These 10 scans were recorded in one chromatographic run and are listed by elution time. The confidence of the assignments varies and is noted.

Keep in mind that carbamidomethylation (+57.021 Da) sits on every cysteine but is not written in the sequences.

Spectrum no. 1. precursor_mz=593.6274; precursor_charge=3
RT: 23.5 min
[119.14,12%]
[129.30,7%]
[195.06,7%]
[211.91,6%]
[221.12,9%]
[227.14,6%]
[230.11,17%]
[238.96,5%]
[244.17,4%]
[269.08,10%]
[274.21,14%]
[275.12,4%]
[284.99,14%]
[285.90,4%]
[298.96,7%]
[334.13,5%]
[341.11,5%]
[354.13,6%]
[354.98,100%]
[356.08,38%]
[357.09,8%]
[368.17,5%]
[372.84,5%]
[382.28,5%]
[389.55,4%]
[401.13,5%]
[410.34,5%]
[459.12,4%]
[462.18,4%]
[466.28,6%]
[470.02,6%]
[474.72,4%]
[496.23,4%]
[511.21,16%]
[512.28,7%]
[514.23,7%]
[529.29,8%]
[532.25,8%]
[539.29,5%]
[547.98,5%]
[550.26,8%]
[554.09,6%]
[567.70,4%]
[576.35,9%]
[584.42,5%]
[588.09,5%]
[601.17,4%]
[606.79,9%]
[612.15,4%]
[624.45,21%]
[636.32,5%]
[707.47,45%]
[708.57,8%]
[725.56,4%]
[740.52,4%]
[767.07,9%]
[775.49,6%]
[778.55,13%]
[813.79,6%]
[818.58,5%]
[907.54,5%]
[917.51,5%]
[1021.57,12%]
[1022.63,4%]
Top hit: TQTSNPENEAPVHVQK
ID confidence: secure
Assignments: b2 at 230.11 | y9 2+ or y4 at 511.21 | b5-H2O at 514.23 | b5 at 532.25 | y11 2+ at 624.45 | y6 at 707.47 | y6 isotope at 708.57 | y14 2+ at 775.49 | y7 at 778.55 | y8 at 907.54 | y9 at 1021.57 | y9 isotope at 1022.63

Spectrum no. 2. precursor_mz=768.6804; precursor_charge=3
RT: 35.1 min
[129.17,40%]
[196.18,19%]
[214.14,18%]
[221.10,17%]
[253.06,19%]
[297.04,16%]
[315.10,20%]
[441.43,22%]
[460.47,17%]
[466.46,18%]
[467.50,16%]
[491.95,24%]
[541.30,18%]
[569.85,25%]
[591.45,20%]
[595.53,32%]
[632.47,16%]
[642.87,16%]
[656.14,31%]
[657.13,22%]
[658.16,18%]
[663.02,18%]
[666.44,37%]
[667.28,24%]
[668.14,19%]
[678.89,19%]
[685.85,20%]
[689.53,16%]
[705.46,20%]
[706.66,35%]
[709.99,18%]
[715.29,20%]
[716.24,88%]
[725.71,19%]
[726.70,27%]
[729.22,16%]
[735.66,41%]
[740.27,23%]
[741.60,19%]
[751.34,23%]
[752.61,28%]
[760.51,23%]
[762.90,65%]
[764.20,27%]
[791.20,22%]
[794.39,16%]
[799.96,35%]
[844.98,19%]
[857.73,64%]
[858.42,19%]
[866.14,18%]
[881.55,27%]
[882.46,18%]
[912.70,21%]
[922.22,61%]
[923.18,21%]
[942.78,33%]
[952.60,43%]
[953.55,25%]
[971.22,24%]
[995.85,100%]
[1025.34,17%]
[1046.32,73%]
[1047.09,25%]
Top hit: [Formyl]-GKTFEDEGTTEEASQAEYRK
ID confidence: probable
Assignments: y1-H2O at 129.17 | b2-H2O at 196.18 | b2 at 214.14 | y7 2+ at 441.43 | y3 at 466.46 | b5 at 591.45 | y4 at 595.53 | y11 2+ at 656.14 | y5 at 666.44 | y12 2+ at 706.66 | y13 2+ at 735.66 | precursor-H2O 3+ at 762.90 | y6 at 794.39 | y14 2+ at 799.96 | y15 2+ at 857.73 | y7 at 881.55 | y7 isotope at 882.46 | y16 2+ at 922.22 | y8 at 952.60 | y8 isotope at 953.55 | y17 2+ at 995.85 | y18 2+ at 1046.32

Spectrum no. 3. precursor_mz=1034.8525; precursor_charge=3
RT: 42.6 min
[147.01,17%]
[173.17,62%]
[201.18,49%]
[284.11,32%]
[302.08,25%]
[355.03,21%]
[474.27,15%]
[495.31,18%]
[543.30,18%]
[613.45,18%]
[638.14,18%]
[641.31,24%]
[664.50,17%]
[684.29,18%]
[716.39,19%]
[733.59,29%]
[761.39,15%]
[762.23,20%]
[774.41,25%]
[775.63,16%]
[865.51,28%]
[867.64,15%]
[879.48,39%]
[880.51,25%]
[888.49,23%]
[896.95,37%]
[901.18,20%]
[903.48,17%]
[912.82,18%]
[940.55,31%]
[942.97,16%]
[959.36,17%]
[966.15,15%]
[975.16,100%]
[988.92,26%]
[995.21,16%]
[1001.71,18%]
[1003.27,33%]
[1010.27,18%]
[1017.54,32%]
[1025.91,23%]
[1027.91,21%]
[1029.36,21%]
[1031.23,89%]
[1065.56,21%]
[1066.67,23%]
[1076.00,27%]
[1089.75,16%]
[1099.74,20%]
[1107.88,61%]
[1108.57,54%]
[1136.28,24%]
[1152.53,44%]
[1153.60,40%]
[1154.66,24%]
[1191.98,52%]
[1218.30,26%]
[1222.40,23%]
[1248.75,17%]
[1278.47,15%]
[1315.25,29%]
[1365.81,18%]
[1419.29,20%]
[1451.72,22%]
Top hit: TVTATGQTKPPAPGQTQGDISSVSQEQM[Oxidation]LK via the M+1 peak
ID confidence: favoured
Also possible: TVTATGQTKPPAPGQTQ[Deamidated]GDISSVSQEQM[Oxidation]LK [outside chance]
Assignments, taking the likeliest candidate: y1 at 147.01 | a2 at 173.17 | b2 at 201.18 | b3-H2O at 284.11 | b3 at 302.08 | b5 at 474.27 | b7-H2O at 641.31 | y5 at 664.50 | y6-H2O at 774.41 | y7 at 879.48 | y7 isotope at 880.51 | b9 at 888.49 | y18 2+ at 975.16 | y19-H2O 2+ at 1001.71 | b21-H2O 2+ or y19 2+ at 1010.27 | y9 at 1065.56 | y21 2+ at 1107.88 | y10 at 1152.53 | y23 2+ at 1222.40

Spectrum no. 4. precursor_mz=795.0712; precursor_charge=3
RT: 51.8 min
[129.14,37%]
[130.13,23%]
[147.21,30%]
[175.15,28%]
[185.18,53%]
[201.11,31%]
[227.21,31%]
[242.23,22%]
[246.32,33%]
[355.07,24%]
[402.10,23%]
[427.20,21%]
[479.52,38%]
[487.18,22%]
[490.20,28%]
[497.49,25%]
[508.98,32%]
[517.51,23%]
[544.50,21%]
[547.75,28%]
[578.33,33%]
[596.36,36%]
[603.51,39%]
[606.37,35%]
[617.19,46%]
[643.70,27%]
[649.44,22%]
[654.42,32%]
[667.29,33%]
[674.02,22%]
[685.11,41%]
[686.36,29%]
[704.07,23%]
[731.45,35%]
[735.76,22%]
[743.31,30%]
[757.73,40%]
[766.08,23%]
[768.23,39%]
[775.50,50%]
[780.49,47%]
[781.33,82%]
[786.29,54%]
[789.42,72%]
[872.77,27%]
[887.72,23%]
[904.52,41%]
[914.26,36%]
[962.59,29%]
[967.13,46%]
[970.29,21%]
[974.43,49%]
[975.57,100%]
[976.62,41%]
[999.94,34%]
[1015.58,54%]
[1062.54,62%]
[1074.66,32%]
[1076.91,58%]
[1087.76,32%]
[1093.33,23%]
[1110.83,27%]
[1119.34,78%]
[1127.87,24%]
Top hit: no confident match

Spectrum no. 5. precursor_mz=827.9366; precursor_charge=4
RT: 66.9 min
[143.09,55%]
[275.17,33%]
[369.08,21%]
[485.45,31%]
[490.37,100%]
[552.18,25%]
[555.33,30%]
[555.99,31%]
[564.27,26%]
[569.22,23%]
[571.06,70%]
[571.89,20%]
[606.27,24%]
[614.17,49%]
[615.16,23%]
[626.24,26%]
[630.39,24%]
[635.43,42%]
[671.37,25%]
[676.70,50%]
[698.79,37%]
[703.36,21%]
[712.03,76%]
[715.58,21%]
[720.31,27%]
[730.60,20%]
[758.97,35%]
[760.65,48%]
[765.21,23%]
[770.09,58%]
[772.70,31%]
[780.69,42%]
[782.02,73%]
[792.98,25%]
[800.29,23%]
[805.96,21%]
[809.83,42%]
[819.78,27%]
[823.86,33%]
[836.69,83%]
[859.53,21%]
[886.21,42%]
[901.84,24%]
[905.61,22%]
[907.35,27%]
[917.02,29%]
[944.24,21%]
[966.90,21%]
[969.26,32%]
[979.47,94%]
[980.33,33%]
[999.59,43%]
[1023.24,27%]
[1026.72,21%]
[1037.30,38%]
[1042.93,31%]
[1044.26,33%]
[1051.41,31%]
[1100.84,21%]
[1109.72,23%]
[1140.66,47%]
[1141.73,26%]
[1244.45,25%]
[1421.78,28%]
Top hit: AVAAYLKDHPAVDWVSYPALPGQKGEALANR via the M+1 peak
ID confidence: favoured
Also possible: AVAAYLKDHPAVDWVSYPALPGQKGEALAN[Deamidated]R [outside chance]
A deamidated peptide is hard to tell from a heavier isotope of the unmodified one.
Assignments, taking the likeliest candidate: a2 at 143.09 | b9 2+ at 485.45 | b11 2+ at 569.22 | y11 2+ at 571.06 | b13 2+ at 676.70 | y7 at 730.60 | y22 3+ at 780.69 | y15 2+ at 792.98 | y16 2+ at 836.69 | y17 2+ at 886.21 | y25 3+ at 907.35 | b17 2+ at 944.24 | y18 2+ at 979.47 | y27 3+ at 999.59 | y28 3+ at 1023.24 | y11 at 1140.66 | y11 isotope at 1141.73 | y14 at 1421.78

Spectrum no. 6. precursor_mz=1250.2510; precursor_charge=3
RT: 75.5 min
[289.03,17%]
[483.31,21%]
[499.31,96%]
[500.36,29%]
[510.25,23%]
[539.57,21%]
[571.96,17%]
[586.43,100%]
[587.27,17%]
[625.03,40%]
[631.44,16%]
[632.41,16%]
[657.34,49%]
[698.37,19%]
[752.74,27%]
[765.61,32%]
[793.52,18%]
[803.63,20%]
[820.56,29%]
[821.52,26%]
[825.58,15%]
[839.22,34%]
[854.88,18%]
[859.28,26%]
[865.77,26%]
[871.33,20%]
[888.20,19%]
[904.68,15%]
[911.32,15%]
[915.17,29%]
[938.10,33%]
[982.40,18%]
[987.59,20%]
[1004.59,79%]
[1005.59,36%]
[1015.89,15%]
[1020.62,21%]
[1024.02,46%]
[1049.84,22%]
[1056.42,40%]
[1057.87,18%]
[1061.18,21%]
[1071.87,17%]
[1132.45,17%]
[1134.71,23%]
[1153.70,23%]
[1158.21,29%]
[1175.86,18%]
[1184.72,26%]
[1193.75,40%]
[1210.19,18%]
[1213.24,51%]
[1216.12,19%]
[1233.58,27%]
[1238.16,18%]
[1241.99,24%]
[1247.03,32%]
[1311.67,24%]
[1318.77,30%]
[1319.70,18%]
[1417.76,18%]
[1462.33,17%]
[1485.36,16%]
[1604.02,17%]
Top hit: NVCTHCSVGCTVTAEVVNGVWVGQEPSYASPINR via the M+1 peak
ID confidence: probable
Also possible: NVCTHCSVGCTVTAEVVN[Deamidated]GVWVGQEPSYASPINR [outside chance]
A deamidated peptide is hard to tell from a heavier isotope of the unmodified one.
Assignments, taking the likeliest candidate: y2 at 289.03 | y4 at 499.31 | y4 isotope at 500.36 | y5 at 586.43 | y5 isotope at 587.27 | y11 2+ at 631.44 | y6 at 657.34 | y7 at 820.56 | b15 2+ at 839.22 | b7 at 859.28 | y9 at 1004.59 | y9 isotope at 1005.59 | y12 at 1318.77 | y12 isotope at 1319.70 | y13 at 1417.76 | y14 at 1604.02

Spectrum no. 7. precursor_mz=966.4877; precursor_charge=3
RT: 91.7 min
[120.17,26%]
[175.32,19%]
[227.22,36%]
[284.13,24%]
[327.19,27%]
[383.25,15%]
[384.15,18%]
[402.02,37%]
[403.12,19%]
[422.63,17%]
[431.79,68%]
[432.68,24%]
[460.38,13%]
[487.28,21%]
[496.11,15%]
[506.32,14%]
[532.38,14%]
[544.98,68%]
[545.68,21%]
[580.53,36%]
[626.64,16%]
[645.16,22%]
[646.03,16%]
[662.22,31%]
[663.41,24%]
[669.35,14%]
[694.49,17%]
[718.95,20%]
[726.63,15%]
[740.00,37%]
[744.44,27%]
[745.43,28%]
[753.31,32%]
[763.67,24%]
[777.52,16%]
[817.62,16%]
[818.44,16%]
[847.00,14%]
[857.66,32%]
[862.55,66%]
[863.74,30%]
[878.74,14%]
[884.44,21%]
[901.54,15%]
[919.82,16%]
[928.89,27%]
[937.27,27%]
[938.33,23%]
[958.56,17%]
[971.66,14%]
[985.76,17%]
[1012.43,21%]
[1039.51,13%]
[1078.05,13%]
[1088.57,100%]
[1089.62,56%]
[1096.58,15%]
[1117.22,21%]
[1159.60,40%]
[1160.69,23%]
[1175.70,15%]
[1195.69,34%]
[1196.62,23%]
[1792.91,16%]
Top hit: [Carbamyl]-LSTGFIKEEFPEGFIAPEPEGPVAHR
ID confidence: outside chance
Assignments: Imm-F at 120.17 | y1 at 175.32 | b3-H2O at 327.19 | y3 at 383.25 | b4-H2O at 384.15 | b4 at 402.02 | y8 2+ at 431.79 | b8 2+ at 460.38 | y10 2+ at 544.98 | y11 2+ at 580.53 | b6 at 662.22 | b13 2+ at 740.00 | y8 at 862.55 | y8 isotope at 863.74 | b8-H2O at 901.54 | y10 at 1088.57 | y10 isotope at 1089.62 | y11 at 1159.60 | y11 isotope at 1160.69 | b10 at 1195.69 | b10 isotope at 1196.62

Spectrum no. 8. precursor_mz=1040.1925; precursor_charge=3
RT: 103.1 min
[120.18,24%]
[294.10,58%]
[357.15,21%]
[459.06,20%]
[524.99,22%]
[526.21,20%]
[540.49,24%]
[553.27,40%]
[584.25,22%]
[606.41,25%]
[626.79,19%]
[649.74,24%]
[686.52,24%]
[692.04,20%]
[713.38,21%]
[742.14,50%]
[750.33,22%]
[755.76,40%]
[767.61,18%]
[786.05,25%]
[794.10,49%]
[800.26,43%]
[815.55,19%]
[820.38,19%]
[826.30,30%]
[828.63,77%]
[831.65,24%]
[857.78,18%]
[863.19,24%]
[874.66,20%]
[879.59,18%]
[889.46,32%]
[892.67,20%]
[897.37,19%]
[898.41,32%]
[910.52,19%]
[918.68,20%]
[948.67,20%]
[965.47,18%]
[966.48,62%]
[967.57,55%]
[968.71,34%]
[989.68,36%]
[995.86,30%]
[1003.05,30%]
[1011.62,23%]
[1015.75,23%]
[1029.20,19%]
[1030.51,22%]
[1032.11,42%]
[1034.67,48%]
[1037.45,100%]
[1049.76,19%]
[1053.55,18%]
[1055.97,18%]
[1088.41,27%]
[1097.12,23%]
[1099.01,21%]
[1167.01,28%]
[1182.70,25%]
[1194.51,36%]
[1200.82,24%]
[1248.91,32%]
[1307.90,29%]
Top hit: no peptide assigned

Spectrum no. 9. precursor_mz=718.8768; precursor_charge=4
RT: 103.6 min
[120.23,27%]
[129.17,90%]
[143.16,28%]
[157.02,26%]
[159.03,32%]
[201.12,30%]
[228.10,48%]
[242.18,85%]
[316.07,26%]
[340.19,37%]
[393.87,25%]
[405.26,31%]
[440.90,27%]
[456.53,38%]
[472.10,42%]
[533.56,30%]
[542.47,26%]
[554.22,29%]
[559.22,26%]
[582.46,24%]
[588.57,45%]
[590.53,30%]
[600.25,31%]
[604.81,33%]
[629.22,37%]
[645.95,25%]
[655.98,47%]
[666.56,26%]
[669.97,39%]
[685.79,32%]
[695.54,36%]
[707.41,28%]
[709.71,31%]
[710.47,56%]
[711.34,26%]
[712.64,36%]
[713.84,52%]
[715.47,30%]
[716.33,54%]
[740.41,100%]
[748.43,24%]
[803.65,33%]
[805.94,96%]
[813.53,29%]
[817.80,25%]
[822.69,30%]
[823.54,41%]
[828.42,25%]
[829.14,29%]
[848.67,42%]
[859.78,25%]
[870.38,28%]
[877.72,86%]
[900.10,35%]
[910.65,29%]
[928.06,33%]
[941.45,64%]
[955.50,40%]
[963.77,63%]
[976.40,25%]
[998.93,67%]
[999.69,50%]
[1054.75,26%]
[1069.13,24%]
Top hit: LQYPDMQSAVEADLKQLQVAFALHR via the M+1 peak
ID confidence: probable
Assignments: Imm-F at 120.23 | y1-H2O or y2 2+ at 157.02 | b2 at 242.18 | b3 at 405.26 | y12 2+ at 712.64 | b6 at 748.43 | y14 2+ at 805.94 | y7 at 813.53 | y15 2+ at 870.38 | y23 3+ at 877.72 | b24 3+ at 900.10 | y16-H2O 2+ at 910.65 | y8 at 941.45 | y17 2+ at 955.50 | y18 2+ at 998.93 | y9 at 1054.75

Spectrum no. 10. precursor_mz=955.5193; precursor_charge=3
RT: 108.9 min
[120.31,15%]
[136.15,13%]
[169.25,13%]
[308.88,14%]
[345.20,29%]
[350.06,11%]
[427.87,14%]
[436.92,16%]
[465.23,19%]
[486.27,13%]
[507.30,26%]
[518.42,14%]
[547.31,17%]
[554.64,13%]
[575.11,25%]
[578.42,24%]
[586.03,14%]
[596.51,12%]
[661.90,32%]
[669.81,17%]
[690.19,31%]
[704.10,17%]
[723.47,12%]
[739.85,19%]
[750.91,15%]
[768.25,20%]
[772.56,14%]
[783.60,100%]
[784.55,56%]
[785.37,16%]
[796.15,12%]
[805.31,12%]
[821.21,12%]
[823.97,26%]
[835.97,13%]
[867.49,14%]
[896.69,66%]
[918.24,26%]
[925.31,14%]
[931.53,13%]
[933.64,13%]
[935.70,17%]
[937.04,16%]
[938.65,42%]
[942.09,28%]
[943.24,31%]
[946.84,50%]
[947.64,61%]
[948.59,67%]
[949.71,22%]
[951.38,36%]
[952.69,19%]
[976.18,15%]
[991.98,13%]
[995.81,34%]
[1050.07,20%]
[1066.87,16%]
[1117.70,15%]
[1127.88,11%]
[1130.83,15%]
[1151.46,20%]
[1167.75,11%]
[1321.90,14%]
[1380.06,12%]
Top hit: AYDLDSVVADVAPAVGPGTAVLPILN[Deamidated]GLR
ID confidence: probable
Assignments: Imm-Y at 136.15 | y3 at 345.20 | b3 at 350.06 | b5 at 578.42 | y13 2+ at 661.90 | y14 2+ at 690.19 | y15 2+ at 739.85 | b16 2+ at 772.56 | y7 at 783.60 | y7 isotope at 784.55 | b17 2+ at 821.21 | y17 2+ at 823.97 | y8 at 896.69 | b20 2+ at 935.70 | b21-H2O 2+ at 976.18 | y9 at 995.81 | y10 at 1066.87 | y11 at 1167.75 | y13 at 1321.90

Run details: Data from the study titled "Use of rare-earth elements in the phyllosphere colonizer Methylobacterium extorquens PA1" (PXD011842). This one is from Methylorubrum extorquens PA1. The sample: strain: PA1; material: bacterial cells. Protease for the digest: trypsin. The instrument was Orbitrap Fusion, and the fragmentation method was HCD. Fragment masses are of low resolution, good to about 0.5 m/z.